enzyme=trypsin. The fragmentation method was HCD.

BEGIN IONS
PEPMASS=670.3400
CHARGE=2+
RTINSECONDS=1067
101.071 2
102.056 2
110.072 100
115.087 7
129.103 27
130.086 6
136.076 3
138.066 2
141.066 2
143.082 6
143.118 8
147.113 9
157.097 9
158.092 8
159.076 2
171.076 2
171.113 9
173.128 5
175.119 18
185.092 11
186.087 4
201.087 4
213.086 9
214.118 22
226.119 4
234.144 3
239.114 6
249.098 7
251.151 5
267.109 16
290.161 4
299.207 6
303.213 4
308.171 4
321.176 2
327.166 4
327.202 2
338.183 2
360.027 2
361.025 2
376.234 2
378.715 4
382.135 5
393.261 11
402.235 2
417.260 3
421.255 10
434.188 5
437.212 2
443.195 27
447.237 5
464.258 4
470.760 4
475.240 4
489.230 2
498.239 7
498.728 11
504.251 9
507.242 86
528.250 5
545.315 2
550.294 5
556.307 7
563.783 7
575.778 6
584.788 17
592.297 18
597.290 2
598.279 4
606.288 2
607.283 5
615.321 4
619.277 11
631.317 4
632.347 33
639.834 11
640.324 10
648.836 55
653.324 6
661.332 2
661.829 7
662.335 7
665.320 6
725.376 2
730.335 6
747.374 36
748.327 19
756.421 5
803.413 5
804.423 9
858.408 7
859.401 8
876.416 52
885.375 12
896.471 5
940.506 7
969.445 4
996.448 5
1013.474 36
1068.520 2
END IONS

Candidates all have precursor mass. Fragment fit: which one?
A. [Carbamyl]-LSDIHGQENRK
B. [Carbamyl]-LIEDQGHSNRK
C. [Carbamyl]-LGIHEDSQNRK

C, which is [Carbamyl]-LGIHEDSQNRK.

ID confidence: 99%
Labelled peaks:
101.071,imm. Q
102.056,imm. E
110.072,imm. H
129.103,a1
130.086,y1-NH3
143.118,GI-CO internal
147.113,y1
157.097,b1
171.113,GI internal
214.118,b2
239.114,HE-CO internal
249.098,HE-H2O internal
251.151,IH internal
267.109,HE internal
299.207,a3
303.213,y2
308.171,GIH internal
327.202,b3
382.135,HED internal
417.260,y3
437.212,GIHE internal
464.258,b4
498.239,y8-H2O++
498.728,y8-NH3++
507.242,y8++
545.315,y4
563.783,y9++
592.297,y10++
597.290,b10++
615.321,y5-NH3
632.347,y5
661.332,precursor-H2O++
661.829,precursor-NH3++
662.335,precursor-NH3++ isotope
747.374,y6
858.408,y7-H2O
876.416,y7
996.448,y8-NH3
1013.474,y8